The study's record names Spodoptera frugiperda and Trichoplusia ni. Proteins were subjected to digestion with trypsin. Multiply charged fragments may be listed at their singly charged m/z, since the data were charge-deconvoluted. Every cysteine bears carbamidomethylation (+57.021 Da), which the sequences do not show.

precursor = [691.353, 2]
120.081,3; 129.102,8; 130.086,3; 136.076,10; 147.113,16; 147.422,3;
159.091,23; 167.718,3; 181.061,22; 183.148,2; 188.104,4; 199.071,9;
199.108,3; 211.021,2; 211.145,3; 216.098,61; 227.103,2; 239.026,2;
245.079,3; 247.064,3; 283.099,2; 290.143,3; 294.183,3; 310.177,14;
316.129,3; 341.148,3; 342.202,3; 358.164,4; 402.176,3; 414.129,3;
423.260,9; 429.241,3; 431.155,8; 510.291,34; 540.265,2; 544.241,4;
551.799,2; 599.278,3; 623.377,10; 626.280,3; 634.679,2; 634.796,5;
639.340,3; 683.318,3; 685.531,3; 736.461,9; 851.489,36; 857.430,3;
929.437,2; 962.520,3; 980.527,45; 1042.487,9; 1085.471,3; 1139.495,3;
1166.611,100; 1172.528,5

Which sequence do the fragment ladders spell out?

With a charge of 2+, the precursor at m/z 691.353 amounts to 1380.691 Da as a neutral molecule.

y series, C-terminal residue first, counted from water plus a proton (19.018):
y1 147.113: +128.095 = K
y2 310.177: +163.064 = Y
y3 423.260: +113.083 = L/I
y4 510.291: +87.031 = S
y5 623.377: +113.086 = L/I
y6 736.461: +113.084 = L/I
y7 851.489: +115.028 = D
y8 980.527: +129.038 = E
y9 1166.611: +186.084 = W
Gap from the last y ion to MH+: 215.09 = a gap that fits N + T, or Q + S (order open)

Starting from a proton (1.007), the b series reads from the N-terminus:
b2 216.098: +215.091 = a gap that fits N + T, or Q + S (order open)
b3 402.176: +186.078 = W

Result: <215.091>WEDLLSLYK, incomplete where a mass is shown. L stands for leucine or isoleucine, which have the same mass.

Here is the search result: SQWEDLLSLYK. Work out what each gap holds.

The gap of 215.091 is SQ, calculated 215.091.
Peptide mass: 1380.693 Da (calculated).

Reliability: 99%
Identified fragments:
mz,ion
147.11,y(1)
310.18,y(2)
423.26,y(3)
510.29,y(4)
623.38,y(5)
736.46,y(6)
851.49,y(7)
980.53,y(8)
1166.61,y(9)
216.10,b(2)
402.18,b(3)
129.10,y(1)-H2O
130.09,y(1)-NH3
962.52,y(8)-H2O
199.07,b(2)-NH3
188.10,a(2)
316.13,int WE
342.20,int DLL
358.16,int EDL
431.16,int WED
544.24,int WEDL
136.08,Y immonium
159.09,W immonium